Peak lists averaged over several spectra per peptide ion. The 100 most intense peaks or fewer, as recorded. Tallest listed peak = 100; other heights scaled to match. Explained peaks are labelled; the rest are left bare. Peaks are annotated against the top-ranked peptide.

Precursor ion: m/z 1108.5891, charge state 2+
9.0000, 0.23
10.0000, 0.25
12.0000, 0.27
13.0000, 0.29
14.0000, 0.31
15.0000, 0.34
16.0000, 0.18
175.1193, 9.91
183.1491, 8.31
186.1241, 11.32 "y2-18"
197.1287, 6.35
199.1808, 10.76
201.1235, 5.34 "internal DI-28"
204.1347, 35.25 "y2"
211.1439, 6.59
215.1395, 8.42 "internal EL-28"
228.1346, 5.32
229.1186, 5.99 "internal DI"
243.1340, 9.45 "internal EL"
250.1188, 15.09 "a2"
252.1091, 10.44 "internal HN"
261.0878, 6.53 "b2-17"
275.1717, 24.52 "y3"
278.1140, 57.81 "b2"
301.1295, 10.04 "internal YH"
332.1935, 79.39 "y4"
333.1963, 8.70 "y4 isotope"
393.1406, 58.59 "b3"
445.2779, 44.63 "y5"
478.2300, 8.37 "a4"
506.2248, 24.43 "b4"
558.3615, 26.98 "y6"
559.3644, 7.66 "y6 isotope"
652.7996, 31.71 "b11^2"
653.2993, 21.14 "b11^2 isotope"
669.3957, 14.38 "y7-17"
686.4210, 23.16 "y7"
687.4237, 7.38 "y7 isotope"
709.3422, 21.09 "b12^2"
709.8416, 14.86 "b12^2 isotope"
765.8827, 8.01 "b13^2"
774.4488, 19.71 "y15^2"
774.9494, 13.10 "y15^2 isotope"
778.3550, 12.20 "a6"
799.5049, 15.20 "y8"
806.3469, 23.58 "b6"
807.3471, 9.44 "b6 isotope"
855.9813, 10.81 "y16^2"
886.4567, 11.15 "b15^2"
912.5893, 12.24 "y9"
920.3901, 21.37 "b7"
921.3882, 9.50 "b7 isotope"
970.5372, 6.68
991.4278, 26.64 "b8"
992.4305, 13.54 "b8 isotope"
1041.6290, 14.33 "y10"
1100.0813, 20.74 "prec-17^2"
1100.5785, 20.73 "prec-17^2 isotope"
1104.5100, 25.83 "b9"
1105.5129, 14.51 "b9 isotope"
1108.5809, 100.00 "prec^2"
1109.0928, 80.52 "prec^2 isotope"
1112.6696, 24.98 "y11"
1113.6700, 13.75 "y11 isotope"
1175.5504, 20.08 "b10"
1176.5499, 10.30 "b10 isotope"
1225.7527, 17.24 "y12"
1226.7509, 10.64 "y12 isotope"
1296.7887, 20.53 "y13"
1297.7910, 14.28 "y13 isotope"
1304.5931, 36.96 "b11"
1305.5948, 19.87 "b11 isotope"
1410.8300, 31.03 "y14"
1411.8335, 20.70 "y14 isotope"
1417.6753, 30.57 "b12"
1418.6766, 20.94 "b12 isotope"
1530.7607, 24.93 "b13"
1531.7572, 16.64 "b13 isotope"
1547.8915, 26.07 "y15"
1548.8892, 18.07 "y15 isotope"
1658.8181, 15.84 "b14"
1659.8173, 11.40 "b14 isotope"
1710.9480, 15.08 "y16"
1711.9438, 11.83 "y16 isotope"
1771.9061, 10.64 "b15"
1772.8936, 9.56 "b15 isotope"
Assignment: NYDIYHNALAELIQLLGAGK
Estimated confidence: 99%
Formula: C101H158N26O30 | Calculated mass: 2215.1637 Da | Intensity explained: 96% | Bonds covered: 17 of 19 | Protein: Methyl-accepting chemotaxis protein I (tsr, P02942) | Residues: 128-147 | Organism: Escherichia coli | Residues the ladder does not order: N1-Y2, G19-K20

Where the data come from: The sample under study is from Escherichia coli. Frag. method: HCD.